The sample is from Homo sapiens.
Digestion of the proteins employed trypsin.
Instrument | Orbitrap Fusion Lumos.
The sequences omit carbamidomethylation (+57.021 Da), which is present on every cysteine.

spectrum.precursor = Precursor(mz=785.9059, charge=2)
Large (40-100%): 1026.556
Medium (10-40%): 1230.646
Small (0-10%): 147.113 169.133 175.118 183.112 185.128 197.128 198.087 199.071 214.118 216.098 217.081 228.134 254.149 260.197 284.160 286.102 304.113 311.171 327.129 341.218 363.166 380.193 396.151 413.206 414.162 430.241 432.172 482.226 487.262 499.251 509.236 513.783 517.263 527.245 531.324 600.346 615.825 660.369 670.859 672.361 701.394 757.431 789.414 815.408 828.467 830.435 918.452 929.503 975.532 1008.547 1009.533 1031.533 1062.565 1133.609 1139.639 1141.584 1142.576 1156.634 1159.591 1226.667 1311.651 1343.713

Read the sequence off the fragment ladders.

Neutral mass 1569.797 Da (precursor m/z 785.9059, 2+).

y-ion series, C-terminus onward, starting at 19.018 (water plus a proton):
y1 175.118: +156.100 = R
y ion 430.241: +255.123 = a stretch that the mass alone does not identify
y ion 487.262: +57.021 = G
y ion 600.346: +113.084 = L/I
y ion 701.394: +101.048 = T
y ion 830.435: +129.041 = E
y ion 929.503: +99.068 = V
y ion 1026.556: +97.053 = P
y ion 1139.639: +113.083 = L/I
y ion 1226.667: +87.028 = S
Subtract the last y ion from the whole peptide (MH+): 344.14 = a stretch that the mass alone does not identify

b series, N-terminal end first, starting from the mass of a proton (1.007):
b ion 216.098: +215.091 = possibly N + T, or Q + S (order not shown)
b ion 432.172: +216.074 = possibly D + T, or E + S (order not shown)

b 216.098 plus y 1226.667 differs from the neutral mass plus two protons by 129.05 = E

Reading, N- to C-terminus: {215.091}ESLPVETLG{255.123}R (unresolved stretches are given as masses). Read L as L or I.

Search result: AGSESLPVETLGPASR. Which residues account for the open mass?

AGS accounts for the 215.091 gap (calc. 215.091).
PAS accounts for the 255.123 gap (calc. 255.122).
Peptide mass: 1569.800 Da (calculated).

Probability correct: 0.99
Fragment matches: 175.118 (y1); 430.241 (y4); 487.262 (y5); 600.346 (y6); 701.394 (y7); 830.435 (y8); 929.503 (y9); 1026.556 (y10); 513.783 (y10^2); 1139.639 (y11); 1226.667 (y12); 216.098 (b3); 432.172 (b5); 1008.547 (y10-18); 1009.533 (y10-17); 198.087 (b3-18); 327.129 (b4-18); 414.162 (b5-18); 527.245 (b6-18); 169.133 (int. PV-28); 197.128 (int. PV); 199.071 (int. SE-18); 217.081 (int. SE); 286.102 (int. SES-18); 304.113 (int. SES)